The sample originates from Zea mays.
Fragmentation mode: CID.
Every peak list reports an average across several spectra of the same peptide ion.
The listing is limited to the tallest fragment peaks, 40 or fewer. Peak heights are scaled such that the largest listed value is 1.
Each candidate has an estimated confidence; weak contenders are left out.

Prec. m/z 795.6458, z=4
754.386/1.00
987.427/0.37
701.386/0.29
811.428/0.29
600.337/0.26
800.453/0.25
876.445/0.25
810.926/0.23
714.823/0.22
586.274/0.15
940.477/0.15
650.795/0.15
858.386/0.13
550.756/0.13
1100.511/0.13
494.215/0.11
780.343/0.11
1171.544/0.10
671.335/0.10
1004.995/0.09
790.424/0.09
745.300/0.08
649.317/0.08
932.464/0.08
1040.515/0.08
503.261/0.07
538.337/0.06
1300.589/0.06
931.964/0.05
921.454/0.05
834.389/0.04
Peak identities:
y4 538.337
y6 +HD 790.424
y7 +M 921.454
y10^2 +VNY 649.317
y12^2 +PL 754.386
y12^3 503.261
y13^2 +I 810.926
y14^2 +M 876.445
y15^2 +Q 940.477
y16^2 +E 1004.995
y17^2 +A 1040.515
b6 745.300
b7 +L 858.386
b8 +E 987.427
b8^2 494.215
b9 +L 1100.511
b9^2 550.756
b10 +A 1171.544
b10^2 586.274
b11 +E 1300.589
b11^2 650.795
b12^2 +Q 714.823
b13^2 +M 780.343
y15-NH3^2 931.964
y13^2 M+1 811.428
y15-NH3^2 M+1 932.464
Matches:
1) SENREELELAEQMIPLVNYMHDHLLR | 99%
Chemical formula: C137H219N39O44S2